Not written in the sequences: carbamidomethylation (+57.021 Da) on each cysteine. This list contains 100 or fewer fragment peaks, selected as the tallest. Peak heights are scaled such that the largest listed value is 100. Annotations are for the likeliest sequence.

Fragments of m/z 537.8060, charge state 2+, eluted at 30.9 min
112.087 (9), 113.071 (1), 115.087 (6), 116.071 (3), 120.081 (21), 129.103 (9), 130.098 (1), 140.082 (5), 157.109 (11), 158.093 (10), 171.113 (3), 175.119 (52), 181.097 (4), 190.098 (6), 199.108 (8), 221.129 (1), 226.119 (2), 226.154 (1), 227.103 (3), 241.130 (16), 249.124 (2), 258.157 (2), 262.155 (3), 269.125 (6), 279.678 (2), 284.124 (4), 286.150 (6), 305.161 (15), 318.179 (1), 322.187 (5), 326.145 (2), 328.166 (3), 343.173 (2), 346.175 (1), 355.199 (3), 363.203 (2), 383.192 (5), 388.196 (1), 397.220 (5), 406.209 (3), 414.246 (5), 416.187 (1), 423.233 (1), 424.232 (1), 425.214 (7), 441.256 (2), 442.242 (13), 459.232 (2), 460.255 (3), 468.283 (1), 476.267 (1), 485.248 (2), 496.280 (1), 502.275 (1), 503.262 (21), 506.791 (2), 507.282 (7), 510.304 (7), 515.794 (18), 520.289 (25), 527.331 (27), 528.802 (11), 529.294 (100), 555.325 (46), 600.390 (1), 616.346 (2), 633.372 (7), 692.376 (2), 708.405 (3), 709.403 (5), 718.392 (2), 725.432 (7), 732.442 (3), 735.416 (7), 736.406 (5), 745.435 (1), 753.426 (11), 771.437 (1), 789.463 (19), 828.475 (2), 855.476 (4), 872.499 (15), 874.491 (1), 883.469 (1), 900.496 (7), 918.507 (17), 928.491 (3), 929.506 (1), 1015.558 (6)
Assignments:
- 175.119: y1 +R
- 322.187: y2 +F
- 423.233: y3 +T
- 520.289: y4 +P
- 633.372: y5 +I
- 732.442: y6 +V
- 789.463: y7 +G
- 918.507: y8 +E
- 286.150: b2 +RE
- 343.173: b3 +G
- 442.242: b4 +V
- 555.325: b5 +I
- 753.426: b7 +PT
- 900.496: b8 +F
- 157.109: y1-H2O
- 158.093: y1-NH3
- 305.161: y2-NH3
- 406.209: y3-NH3
- 502.275: y4-H2O
- 503.262: y4-NH3
- 616.346: y5-NH3
- 269.125: b2-NH3
- 326.145: b3-NH3
- 424.232: b4-H2O
- 425.214: b4-NH3
- 318.179: b6-NH3(2+)
- 735.416: b7-H2O
- 736.406: b7-NH3
- 883.469: b8-NH3
- 258.157: a2
- 414.246: a4
- 527.331: a5
- 725.432: a7
- 872.499: a8
- 528.802: parent-H2O(2+)
- 529.294: parent-NH3(2+)
- 171.113: int. PT-CO
- 181.097: int. PT-H2O
- 199.108: int. PT
- 221.129: int. TF-CO
- 249.124: int. TF
- 328.166: int. PTF-H2O
- 346.175: int. PTF
- 112.087: imm. R-NH3
- 120.081: imm. F
Candidate: REGVIPTFR, probability 99%
Mods: none
Matched intensity: 77%
Cleavages seen: 8 of 8
Precursor neutral mass: 1073.597 Da
Residues the ladder does not order: none

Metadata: Recorded for this sample: run type: standard. Frag. method: HCD. The sample consists of synthetic peptides.